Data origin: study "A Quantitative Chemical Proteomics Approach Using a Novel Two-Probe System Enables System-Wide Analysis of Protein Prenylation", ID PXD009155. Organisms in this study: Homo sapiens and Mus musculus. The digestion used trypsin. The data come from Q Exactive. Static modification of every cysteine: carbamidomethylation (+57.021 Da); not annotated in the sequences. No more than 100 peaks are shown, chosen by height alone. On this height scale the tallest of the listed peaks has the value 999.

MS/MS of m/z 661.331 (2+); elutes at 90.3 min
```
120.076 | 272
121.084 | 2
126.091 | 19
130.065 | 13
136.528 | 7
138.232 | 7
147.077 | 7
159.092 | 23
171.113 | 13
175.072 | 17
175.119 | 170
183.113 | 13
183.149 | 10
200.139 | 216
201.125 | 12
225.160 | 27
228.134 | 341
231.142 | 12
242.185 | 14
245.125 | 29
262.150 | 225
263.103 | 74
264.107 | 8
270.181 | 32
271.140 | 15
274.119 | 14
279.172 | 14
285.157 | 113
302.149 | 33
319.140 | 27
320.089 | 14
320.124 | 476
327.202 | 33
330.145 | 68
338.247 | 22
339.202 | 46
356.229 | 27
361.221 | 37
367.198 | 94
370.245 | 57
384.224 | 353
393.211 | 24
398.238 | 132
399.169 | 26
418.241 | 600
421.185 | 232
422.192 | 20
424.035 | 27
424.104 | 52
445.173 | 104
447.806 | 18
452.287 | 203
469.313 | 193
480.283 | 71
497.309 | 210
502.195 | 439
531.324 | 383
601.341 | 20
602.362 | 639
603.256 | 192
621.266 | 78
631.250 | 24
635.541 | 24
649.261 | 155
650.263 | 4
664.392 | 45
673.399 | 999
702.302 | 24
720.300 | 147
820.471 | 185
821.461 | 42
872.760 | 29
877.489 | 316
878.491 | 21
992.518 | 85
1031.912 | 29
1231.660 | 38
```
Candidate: (pyro)-QAFDGFAALGVSR (0.99)
PTMs: cyclisation to pyroglutamate on the N-terminus
Elemental formula: C60H88N16O18
Monoisotopic mass: 1320.6463 Da
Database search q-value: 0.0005
Measured neutral mass: 1320.647 Da
Stretches of unproven order: Q1-F3
Explained peaks: 171.113 internal LG, 175.119 y1, 245.125 y2-17, 262.150 y2, 263.103 internal FD, 264.107 internal FD isotope, 270.181 internal LGV, 302.149 a3, 320.124 internal FDG, 330.145 b3, 361.221 y3, 418.241 y4, 445.173 b4, 502.195 b5, 531.324 y5, 602.362 y6, 621.266 a6, 631.250 b6-18, 649.261 b6, 650.263 b6 isotope, 673.399 y7, 720.300 b7, 820.471 y8, 877.489 y9, 878.491 y9 isotope, 992.518 y10